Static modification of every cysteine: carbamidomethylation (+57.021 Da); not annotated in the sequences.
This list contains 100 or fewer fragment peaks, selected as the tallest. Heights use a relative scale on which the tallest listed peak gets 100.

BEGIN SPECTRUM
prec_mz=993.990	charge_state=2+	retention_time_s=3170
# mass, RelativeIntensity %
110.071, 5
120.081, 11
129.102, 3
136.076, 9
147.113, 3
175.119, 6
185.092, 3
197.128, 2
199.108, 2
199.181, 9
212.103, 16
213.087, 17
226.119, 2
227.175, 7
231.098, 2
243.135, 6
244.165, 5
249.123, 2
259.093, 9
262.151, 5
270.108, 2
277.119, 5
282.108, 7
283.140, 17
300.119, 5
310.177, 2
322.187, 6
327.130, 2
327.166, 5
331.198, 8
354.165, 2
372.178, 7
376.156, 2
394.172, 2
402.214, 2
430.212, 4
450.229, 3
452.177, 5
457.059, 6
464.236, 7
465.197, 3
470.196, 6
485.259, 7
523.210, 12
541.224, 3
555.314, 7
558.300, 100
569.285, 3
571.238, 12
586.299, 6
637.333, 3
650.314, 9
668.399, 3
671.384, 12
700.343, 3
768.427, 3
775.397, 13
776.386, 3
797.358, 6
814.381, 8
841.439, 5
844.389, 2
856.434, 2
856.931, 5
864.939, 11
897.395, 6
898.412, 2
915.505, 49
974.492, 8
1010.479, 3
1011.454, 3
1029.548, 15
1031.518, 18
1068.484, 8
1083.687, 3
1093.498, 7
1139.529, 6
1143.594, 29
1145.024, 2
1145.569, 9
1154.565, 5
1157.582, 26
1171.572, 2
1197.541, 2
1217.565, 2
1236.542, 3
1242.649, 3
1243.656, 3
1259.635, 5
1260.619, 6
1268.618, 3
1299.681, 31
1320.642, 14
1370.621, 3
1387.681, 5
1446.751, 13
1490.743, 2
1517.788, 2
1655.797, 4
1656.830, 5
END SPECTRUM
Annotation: y1 = 175.119; y2 = 262.151; y5 = 558.300; y6 = 671.384; y8 = 915.505; y9 = 1029.548; y10 = 1143.594; y11 = 1242.649; y12 = 1299.681; y13 = 1446.751; y14 = 1517.788; y16++ = 864.939; b2 = 259.093; b5 = 541.224; b8 = 844.389; y16-NH3++ = 856.434; b4-H2O = 452.177; b5-H2O = 523.210; a2 = 231.098; int PN = 212.103; int PQ = 226.119; int PNA = 283.140; int PNAF = 430.212; int PNAFGV = 586.299; imm(F) = 120.081; y11 iso1 = 1243.656
Proposed sequence: EEPNAFGVNNPFLPQASR
Match confidence: 0.99
Next best: none found
Modifications: none
Intensity explained: 48%
Cleavages seen: 12 of 17
Protein: N-acetylglucosamine-1-phosphotransferase subunit gamma (GNPTG, Q9UJJ9)
Position in protein: 31-48
Organism: Homo sapiens
Observed mass: 1985.965 Da
Residues whose order the peaks leave open: P3-N4, P11-F12, P14-A16

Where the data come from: Taxon: Homo sapiens. Fragmentation by HCD.